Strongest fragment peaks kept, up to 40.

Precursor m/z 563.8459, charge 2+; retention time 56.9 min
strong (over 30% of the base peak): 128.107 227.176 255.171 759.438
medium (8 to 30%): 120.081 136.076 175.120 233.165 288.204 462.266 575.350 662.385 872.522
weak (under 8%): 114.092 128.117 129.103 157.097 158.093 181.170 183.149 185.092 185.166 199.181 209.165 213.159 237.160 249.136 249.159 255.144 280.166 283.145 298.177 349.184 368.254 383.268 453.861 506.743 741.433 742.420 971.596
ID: [Acetyl]-LVLPSLISSR (99%)
Modified residues: acetylation on the N-terminus | Calculated mass: 1125.6758 Da | Precursor mass error: +1.3 ppm | Backbone bonds with an ion: 8 of 9 | Observed mass: 1125.677 Da | Order not fixed by the main ion series: none
Assignments: {"a1": 128.11, "int(PS-28)": 157.10, "y1-17": 158.09, "y1": 175.12, "int(PS)": 185.09, "int(VL-28)": 185.17, "int(VL)": 213.16, "a2": 227.18, "b2-18": 237.16, "b2": 255.17, "int(LPS-18)": 280.17, "int(LPS)": 298.18, "y3": 349.18, "b3": 368.25, "y4": 462.27, "y5": 575.35, "y6": 662.39, "y7-18": 741.43, "y7": 759.44, "y8": 872.52, "y9": 971.60}

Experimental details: The sample comes from Homo sapiens. Protein digestion was performed with trypsin. Acquired with HCD fragmentation.